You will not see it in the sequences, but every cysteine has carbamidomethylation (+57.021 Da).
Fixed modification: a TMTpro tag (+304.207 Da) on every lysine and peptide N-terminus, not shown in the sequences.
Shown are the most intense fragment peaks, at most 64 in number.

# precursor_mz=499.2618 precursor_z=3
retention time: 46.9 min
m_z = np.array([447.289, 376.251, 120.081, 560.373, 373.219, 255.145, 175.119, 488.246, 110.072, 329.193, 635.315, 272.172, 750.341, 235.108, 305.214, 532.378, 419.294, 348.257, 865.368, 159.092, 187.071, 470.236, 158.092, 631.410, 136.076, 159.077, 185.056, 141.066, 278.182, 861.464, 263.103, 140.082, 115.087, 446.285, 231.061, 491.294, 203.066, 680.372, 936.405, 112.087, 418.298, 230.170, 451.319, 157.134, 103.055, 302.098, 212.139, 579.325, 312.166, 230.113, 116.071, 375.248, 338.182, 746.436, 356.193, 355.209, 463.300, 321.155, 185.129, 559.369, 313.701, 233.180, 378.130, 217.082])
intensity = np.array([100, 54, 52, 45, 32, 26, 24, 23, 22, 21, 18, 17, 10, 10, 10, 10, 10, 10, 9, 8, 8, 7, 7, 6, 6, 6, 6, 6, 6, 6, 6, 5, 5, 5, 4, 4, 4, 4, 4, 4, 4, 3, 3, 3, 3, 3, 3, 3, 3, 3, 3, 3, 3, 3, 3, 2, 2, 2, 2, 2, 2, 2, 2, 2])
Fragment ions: b2 (447.29), b1 (376.25), Imm-F (120.08), b3 (560.37), y3 (373.22), y2-NH3 (255.15), y1 (175.12), y4 (488.25), y5 (635.32), y2 (272.17), y6 (750.34), int. DF-CO (235.11), whole tag (305.21), a3 (532.38), a2 (419.29), a1 (348.26), y7 (865.37), int. AD (187.07), y4-H2O (470.24), y1-NH3 (158.09), b4 (631.41), int. AD-CO (159.08), b6 (861.46), int. DF (263.10), int. DD (231.06), int. DD-CO (203.07), y8 (936.41), Imm-R-NH3 (112.09), int. AL-CO (157.13), int. ADD (302.10), b5 (746.44), y3-NH3 (356.19), y3-H2O (355.21), int. AL (185.13), int. DDF (378.13), int. DT (217.08)
Hits:
- AALADDFDTPR, 99%
Calculated mass: 1494.7639 Da | Share of listed intensity explained: 79% | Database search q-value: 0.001 | Protein match: Probable cysteine--tRNA ligase, mitochondrial (CARS2, Q9HA77) | Taxon: Homo sapiens

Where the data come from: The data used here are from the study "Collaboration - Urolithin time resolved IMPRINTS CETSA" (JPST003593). The specimen is from Homo sapiens. Recorded for this sample: strain: HEK293; material: cells; fraction: 2. The peptides result from digestion with trypsin. The spectra come from Q Exactive, and fragmentation was by HCD.